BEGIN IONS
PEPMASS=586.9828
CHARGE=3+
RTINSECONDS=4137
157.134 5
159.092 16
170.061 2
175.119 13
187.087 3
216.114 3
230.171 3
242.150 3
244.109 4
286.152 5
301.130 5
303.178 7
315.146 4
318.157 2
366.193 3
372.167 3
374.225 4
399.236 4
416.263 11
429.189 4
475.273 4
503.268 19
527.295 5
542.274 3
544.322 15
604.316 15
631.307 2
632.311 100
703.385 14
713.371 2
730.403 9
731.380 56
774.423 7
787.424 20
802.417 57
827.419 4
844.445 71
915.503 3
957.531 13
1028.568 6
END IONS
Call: (tmt)-GSEEVAIGGWQLQR
Match confidence: secure, 99%
Modifications: a TMT 6/10/11-plex tag on the N-terminus
Chemical formula: C74[13C]4H124N21[15N]O24
Error: +0.1 ppm
Cleavages seen: 12 of 13
From protein: Lamin Dm0 (Lam, P08928)
Taxon: Drosophila melanogaster
Order not fixed by the main ion series: G1-S2
Interpreted peaks: 175.119 = y1+ | 303.178 = y2+ | 416.263 = y3+ | 544.322 = y4+ | 730.403 = y5+ | 787.424 = y6+ | 844.445 = y7+ | 957.531 = y8+ | 1028.568 = y9+ | 374.225 = b2+ | 503.268 = b3+ | 632.311 = b4+ | 731.380 = b5+ | 802.417 = b6+ | 915.503 = b7+ | 286.152 = y2-NH3+ | 399.236 = y3-NH3+ | 527.295 = y4-NH3+ | 827.419 = y7-NH3+ | 713.371 = b5-H2O+ | 475.273 = a3+ | 604.316 = a4+ | 703.385 = a5+ | 774.423 = a6+ | 216.114 = internal GW-CO | 242.150 = internal QL | 244.109 = internal GW | 301.130 = internal GGW | 315.146 = internal WQ | 372.167 = internal GWQ | 429.189 = internal GGWQ | 159.092 = W immonium | 230.171 = intact tag

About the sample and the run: Sample origin: Drosophila melanogaster. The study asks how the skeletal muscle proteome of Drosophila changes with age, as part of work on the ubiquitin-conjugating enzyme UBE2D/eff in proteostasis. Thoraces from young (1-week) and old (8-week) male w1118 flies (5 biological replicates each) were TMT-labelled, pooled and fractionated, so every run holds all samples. Sample details: run type: fraction series; strain: w1118; material: thorax (skeletal muscle), male; mixed conditions: age 1 week and 8 weeks; fraction: 13. Digestion enzyme: trypsin. Instrument and fragmentation method: Orbitrap Fusion, HCD.